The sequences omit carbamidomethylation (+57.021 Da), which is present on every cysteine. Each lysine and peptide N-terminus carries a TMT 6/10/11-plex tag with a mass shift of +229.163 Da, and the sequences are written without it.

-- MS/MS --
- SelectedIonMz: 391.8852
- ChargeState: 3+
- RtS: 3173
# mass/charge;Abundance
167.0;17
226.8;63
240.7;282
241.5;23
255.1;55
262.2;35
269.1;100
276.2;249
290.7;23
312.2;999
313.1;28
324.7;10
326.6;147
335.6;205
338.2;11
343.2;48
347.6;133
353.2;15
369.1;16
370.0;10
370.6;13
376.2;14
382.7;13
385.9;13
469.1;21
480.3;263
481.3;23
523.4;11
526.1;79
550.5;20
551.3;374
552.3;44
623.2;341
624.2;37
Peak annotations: y3 (469.1); y4 (526.1); y5 (623.2); y5++ (312.2); y6++ (347.6); b1 (343.2); b2 (480.3); b2++ (240.7); b3 (551.3); b3++ (276.2); b2 M+1 (481.3); b3 M+1 (552.3); y5 M+1 (624.2)
Putative peptide: LHAPGMYR [almost certain, 99%]
Molecular formula: C50[13C]4H85N14[15N]O12S
Calculated monoisotopic mass: 1172.6327 Da
Cleavages seen: 5 of 7
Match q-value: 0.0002
Measured neutral mass: 1172.634 Da
Residues the ladder does not order: M6-R8

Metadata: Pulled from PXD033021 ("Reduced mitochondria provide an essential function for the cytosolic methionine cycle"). Biological source: Paratrimastix pyriformis. Sample conditions: material: cells; tmt channels: differential centrifugation subcellular fractions (LOPIT). Proteolytic enzyme: trypsin. MS/MS on Orbitrap Fusion, fragmentation by CID. Low-resolution MS/MS; allow 0.5 m/z on fragment masses.